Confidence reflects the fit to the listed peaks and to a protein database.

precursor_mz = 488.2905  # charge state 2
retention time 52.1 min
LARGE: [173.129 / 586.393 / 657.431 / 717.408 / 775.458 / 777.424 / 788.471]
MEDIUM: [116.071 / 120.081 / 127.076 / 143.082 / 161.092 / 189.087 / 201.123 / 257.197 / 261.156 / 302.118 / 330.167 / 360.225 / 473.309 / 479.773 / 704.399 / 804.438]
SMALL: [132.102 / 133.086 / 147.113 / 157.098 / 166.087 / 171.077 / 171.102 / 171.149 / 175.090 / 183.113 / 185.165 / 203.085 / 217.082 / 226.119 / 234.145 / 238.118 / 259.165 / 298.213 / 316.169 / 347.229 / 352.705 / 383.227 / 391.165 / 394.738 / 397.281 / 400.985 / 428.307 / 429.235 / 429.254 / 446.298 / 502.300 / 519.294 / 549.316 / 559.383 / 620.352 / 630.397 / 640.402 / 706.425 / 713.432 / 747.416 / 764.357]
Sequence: TVSELVISK (confidence 99%)
Mass error: +1.7 ppm; Matched intensity: 27%; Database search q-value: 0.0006
Peak identities: 147.113 is y1, 173.129 is a2, 183.113 is b2-H2O, 201.123 is b2, 234.145 is y2, 330.167 is SEL internal, 347.229 is y3, 429.235 is VSEL internal, 429.254 is y8-NH3++, 446.298 is y4, 479.773 is p-NH3++, 559.383 is y5, 775.458 is y7
Further peaks fit a co-eluting peptide: ATSPALFNR [z=2] - 549.316 is y4, 620.352 is y5, 717.408 is y6, 804.438 is y7

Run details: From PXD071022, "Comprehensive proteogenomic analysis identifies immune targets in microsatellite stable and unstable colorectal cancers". The sample under study is from Homo sapiens. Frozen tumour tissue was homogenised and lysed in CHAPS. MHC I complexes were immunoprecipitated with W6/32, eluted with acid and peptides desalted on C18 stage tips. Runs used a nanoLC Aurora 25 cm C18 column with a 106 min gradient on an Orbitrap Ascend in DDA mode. Experimental condition: material: primary tumor tissue (colon); clinical group: gastrointestinal stromal tumor; extract: HLA class I peptides (W6/32 immunoprecipitation). These peptides were analyzed without prior protease digestion. The instrument in this experiment was Orbitrap Ascend.